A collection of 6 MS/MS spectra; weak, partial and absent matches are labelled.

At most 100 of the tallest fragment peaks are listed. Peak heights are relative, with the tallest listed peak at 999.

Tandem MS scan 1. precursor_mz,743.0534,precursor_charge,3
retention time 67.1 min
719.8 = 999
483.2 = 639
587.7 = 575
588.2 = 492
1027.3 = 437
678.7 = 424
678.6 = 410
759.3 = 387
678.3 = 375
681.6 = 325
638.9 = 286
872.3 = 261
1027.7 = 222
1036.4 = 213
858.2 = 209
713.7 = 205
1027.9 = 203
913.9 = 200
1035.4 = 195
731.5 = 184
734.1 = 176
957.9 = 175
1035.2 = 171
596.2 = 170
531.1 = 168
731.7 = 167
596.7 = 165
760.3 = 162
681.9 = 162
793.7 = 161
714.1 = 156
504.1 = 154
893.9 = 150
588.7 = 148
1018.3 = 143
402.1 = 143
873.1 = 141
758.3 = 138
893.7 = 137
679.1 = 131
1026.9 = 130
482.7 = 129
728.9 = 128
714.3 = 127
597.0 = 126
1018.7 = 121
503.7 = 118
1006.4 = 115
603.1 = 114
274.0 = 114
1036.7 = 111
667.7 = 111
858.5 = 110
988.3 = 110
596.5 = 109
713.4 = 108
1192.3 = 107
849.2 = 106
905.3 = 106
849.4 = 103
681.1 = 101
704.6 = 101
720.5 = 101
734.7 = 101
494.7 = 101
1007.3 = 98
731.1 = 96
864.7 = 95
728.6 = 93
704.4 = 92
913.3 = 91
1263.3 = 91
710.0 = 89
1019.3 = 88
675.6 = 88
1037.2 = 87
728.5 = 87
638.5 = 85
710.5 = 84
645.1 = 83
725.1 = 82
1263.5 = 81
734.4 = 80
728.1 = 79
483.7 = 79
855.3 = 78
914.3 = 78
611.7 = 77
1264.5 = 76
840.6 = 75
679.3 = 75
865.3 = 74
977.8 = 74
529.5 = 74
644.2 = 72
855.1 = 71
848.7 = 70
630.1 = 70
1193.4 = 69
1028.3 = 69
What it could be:
1. [TMTpro]-PEVQFTWYINNEQVR	90%
Cleavages seen: 10 of 14 | Termini: one end was not made by the enzyme
Peak identities: [(587.7, "b7-H2O++"), (1027.3, "b14++"), (678.7, "b8++"), (759.3, "y6"), (872.3, "y7"), (1035.4, "y8"), (531.1, "y4 or b2"), (596.7, "b7++"), (760.3, "y6 isotope"), (402.1, "y3 or b1"), (873.1, "y7 isotope"), (758.3, "b4"), (1006.4, "b6"), (274.0, "y2"), (988.3, "b6-H2O"), (849.2, "y13++ or b11++"), (905.3, "b5"), (734.7, "b9++"), (913.3, "y14++ or b12++"), (645.1, "y5"), (855.3, "y7-NH3"), (611.7, "y9++"), (630.1, "b3")]

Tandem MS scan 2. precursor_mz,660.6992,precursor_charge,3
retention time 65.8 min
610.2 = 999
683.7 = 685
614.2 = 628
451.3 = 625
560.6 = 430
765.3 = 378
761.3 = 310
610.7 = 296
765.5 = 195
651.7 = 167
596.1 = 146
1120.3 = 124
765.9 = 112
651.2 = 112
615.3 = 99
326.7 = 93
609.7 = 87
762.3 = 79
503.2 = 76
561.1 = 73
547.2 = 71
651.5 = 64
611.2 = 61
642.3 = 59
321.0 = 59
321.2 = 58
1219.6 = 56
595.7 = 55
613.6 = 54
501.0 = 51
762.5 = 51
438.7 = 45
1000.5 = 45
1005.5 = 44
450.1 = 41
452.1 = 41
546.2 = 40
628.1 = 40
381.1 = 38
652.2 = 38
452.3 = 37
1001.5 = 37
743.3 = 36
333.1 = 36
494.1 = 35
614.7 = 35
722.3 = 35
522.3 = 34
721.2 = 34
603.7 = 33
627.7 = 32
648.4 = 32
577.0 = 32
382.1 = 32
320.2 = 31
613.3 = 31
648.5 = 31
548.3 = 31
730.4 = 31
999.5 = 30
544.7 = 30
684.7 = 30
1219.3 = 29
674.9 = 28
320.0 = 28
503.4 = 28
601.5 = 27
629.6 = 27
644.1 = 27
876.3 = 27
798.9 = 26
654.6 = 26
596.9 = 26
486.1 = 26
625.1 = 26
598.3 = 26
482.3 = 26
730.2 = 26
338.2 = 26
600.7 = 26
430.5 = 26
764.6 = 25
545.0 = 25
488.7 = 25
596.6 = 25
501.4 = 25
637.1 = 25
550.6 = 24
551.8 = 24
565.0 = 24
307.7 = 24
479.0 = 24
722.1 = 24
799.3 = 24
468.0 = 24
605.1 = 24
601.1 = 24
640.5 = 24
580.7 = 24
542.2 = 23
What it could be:
1. [TMTpro]-TK[Glutaryl]DIEDVFYK[TMTpro]	90%
Cleavages seen: 7 of 9 | Protein: Serine/arginine-rich splicing factor 1 (SRSF1, Q07955) | Residues: 29-38 | Taxon: Homo sapiens
Peak identities: [(610.2, "b7++"), (683.7, "b8++"), (614.2, "y2"), (451.3, "y1"), (560.6, "b6++"), (765.3, "b9++"), (761.3, "y3"), (596.1, "y2-H2O"), (1120.3, "b6"), (609.7, "y7++"), (762.3, "y3 isotope"), (1219.6, "b7"), (1005.5, "b5"), (876.3, "b4")]

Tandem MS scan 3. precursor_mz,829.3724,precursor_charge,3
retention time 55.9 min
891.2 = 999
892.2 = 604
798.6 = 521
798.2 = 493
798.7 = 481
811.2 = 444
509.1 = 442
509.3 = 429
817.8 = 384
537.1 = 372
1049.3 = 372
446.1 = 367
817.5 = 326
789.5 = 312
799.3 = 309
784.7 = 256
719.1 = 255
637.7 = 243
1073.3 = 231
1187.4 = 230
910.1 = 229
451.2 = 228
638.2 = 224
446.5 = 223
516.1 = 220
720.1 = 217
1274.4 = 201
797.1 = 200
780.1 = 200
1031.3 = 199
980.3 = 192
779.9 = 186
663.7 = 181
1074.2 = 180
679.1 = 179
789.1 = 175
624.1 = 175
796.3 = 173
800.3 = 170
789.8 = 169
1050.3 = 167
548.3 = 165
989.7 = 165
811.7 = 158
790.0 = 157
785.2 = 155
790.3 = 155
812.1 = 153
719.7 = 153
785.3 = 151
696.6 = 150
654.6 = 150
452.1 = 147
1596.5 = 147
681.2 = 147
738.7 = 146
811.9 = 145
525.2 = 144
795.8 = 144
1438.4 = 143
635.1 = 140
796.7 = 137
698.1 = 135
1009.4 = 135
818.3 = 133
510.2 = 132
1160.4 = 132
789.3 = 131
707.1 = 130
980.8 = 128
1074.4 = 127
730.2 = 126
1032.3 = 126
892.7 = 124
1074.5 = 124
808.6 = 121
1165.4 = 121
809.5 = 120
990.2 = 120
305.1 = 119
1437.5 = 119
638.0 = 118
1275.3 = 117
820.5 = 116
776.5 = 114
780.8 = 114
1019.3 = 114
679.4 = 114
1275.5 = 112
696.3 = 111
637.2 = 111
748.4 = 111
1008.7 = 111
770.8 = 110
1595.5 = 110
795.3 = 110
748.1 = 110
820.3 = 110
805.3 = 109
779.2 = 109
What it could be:
1. [TMTpro]-MGMGN[Deamidated]NYSGGYGTPDGLGGYGR	50%
2. [TMTpro]-MGMGNN[Deamidated]YSGGYGTPDGLGGYGR	45%
Localization is not certain.
Protein: Heterogeneous nuclear ribonucleoprotein H3 (HNRNPH3, P31942) | Residues: 302-323 | Taxon: Homo sapiens
Peak identities, taking the likeliest candidate: [(891.2, "y9"), (892.2, "y9 isotope"), (798.6, "b13++"), (509.1, "y5"), (537.1, "b7++"), (1049.3, "y11"), (446.1, "y9++"), (789.5, "b13-H2O++"), (719.1, "b11++"), (1073.3, "b7"), (910.1, "b6"), (1274.4, "b10"), (663.7, "y14++"), (1074.2, "b7 isotope"), (679.1, "y7"), (624.1, "b3"), (796.3, "b5"), (1050.3, "y11 isotope"), (681.2, "b4"), (525.2, "y11++"), (635.1, "y13++"), (1160.4, "b8"), (707.1, "y15++"), (1437.5, "b11"), (1275.3, "b10 isotope"), (1595.5, "b13"), (779.2, "b5-NH3")]

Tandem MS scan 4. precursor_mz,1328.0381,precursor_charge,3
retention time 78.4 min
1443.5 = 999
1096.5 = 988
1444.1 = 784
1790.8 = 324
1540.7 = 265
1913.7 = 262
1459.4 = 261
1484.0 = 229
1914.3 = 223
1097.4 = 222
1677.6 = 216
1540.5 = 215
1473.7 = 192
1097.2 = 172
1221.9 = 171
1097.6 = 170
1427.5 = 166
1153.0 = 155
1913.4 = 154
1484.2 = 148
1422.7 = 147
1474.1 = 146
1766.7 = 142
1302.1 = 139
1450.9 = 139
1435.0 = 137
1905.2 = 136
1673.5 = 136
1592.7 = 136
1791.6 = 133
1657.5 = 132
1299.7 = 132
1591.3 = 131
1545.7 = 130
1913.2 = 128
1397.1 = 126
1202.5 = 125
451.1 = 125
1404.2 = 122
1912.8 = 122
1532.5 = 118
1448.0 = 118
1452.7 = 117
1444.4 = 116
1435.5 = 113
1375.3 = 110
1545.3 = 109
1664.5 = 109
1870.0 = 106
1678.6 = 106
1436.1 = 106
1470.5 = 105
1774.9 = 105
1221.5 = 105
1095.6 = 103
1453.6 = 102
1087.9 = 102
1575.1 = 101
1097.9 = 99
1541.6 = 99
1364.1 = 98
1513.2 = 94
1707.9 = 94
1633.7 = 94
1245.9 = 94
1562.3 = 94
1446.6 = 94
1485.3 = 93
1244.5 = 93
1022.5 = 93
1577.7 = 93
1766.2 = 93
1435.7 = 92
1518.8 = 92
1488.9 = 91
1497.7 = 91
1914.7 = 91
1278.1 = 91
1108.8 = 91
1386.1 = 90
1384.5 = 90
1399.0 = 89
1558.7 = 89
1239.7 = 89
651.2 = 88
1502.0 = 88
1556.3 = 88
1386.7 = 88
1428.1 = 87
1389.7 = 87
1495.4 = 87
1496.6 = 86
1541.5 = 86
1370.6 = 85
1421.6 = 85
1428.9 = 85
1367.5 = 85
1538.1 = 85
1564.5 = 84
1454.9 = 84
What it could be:
1. [TMTpro]-EQQNAFYEILHLPNLNEEQRNGFIQ[Deamidated]SLK[TMTpro]	40%
2. [TMTpro]-EQQNAFYEILHLPNLNEEQRN[Deamidated]GFIQSLK[TMTpro]	30%
Localization is not certain.
Peak identities, taking the likeliest candidate: [(1443.5, "b21++"), (1096.5, "y16++"), (1790.8, "b12"), (1540.7, "b10"), (1677.6, "b11"), (1427.5, "b9"), (1153.0, "y17++"), (1791.6, "b12 isotope"), (451.1, "y1"), (1545.3, "b23++ or y23-H2O++"), (1678.6, "b11 isotope"), (1774.9, "y27++"), (1221.5, "y18++"), (1022.5, "b6 or y6-H2O"), (1278.1, "y19++"), (1386.1, "b20++"), (1399.0, "y21++"), (651.2, "y3"), (1367.5, "y9")]

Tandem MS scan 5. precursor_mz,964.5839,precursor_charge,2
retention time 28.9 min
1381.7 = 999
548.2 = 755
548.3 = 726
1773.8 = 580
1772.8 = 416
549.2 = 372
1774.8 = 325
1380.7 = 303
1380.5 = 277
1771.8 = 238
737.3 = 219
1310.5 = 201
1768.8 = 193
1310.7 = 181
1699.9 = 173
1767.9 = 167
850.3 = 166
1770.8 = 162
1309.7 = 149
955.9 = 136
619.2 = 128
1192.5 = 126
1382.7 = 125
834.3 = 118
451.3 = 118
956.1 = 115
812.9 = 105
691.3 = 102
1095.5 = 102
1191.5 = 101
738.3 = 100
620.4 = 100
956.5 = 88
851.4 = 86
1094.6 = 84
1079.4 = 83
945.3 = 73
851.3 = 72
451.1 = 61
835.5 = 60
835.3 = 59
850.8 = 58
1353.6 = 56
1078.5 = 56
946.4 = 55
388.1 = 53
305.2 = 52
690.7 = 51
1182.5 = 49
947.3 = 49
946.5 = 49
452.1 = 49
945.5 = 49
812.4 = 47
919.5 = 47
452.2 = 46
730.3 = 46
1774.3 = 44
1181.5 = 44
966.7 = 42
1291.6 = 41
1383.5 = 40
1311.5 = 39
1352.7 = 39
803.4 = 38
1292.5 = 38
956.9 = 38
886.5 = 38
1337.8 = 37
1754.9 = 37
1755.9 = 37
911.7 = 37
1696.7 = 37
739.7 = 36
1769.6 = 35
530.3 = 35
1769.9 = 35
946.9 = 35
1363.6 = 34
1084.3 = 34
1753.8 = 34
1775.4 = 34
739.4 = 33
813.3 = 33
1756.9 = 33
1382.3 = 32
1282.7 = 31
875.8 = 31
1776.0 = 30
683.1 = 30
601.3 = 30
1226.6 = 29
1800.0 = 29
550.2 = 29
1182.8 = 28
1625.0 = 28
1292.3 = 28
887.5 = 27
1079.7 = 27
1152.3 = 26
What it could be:
1. [TMTpro]-K[TMTpro]LN[Deamidated]ESQAPK[TMTpro]	95%
Cleavages seen: 7 of 8 | Protein: Immunoglobulin G-binding protein A (spa, P38507) | Taxon: Staphylococcus aureus
Peak identities: [(548.2, "y2"), (1380.7, "b7"), (737.3, "b1"), (850.3, "b2"), (1309.7, "b6"), (619.2, "y3"), (834.3, "y5"), (451.3, "y1"), (1191.5, "y8"), (738.3, "b1 isotope"), (956.5, "p-NH3++"), (1094.6, "b4"), (835.3, "y5 isotope"), (1078.5, "y7"), (945.5, "y6-H2O"), (1181.5, "b5"), (1291.6, "b6-H2O"), (1352.7, "a7"), (530.3, "y2-H2O"), (1363.6, "b7-NH3"), (601.3, "y3-H2O")]

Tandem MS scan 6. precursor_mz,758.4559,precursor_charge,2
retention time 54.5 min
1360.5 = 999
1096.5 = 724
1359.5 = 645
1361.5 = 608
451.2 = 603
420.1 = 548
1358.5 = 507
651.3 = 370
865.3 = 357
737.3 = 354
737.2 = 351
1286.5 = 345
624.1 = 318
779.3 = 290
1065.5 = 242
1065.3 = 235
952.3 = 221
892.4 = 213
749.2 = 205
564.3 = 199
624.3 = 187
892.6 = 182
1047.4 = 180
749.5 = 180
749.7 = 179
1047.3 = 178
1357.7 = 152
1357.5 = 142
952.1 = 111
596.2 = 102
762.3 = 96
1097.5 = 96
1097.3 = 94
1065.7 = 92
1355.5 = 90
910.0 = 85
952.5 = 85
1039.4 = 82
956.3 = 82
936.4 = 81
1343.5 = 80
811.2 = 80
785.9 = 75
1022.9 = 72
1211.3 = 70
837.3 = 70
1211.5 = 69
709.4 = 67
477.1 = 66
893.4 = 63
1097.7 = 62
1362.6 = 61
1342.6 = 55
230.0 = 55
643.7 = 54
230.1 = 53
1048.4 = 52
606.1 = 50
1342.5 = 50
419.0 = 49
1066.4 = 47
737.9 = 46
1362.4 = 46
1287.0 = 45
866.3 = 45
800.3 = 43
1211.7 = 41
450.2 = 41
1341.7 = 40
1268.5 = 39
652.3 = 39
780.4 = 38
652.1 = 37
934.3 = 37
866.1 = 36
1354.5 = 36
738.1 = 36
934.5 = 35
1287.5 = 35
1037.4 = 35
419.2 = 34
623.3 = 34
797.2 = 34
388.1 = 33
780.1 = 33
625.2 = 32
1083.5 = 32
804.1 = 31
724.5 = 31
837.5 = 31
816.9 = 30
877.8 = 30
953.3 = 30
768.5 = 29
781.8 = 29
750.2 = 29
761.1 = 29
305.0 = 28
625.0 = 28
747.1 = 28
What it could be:
1. [TMTpro]-N[Deamidated]GFIQSLK[TMTpro]	98%
Cleavages seen: 7 of 7 | Protein: Immunoglobulin G-binding protein A (spa, P38507) | Taxon: Staphylococcus aureus
Peak identities: [(1096.5, "y7"), (451.2, "y1"), (420.1, "b1"), (651.3, "y3"), (865.3, "b5"), (737.3, "b4"), (624.1, "b3"), (779.3, "y4"), (1065.5, "b7"), (952.3, "b6"), (892.4, "y5"), (749.2, "p-H2O++"), (564.3, "y2"), (1047.4, "b7-H2O"), (596.2, "a3"), (762.3, "y4-NH3"), (1097.3, "y7 isotope"), (1039.4, "y6"), (477.1, "b2"), (606.1, "b3-H2O"), (652.1, "y3 isotope"), (934.3, "b6-H2O"), (1037.4, "a7")]

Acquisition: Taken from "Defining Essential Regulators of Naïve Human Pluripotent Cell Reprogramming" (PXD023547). Sample from Homo sapiens. Dual cross-linking (DSG, formaldehyde), feeder depletion, nuclear chromatin sonication, anti-PCGF3+5 immunoprecipitation, on-bead trypsin digestion, TMT 16-plex labelling (qPLEX-RIME), Orbitrap Fusion Lumos LC-MS/MS; processed in Proteome Discoverer. Experimental condition: material: pluripotent stem cell chromatin; extract: anti-PCGF3+5 chromatin immunoprecipitation (RIME). Proteins were proteolysed with trypsin. Tandem mass spectra were obtained on Orbitrap Fusion Lumos by means of CID fragmentation. MS2 resolution: low (0.5 m/z tolerance).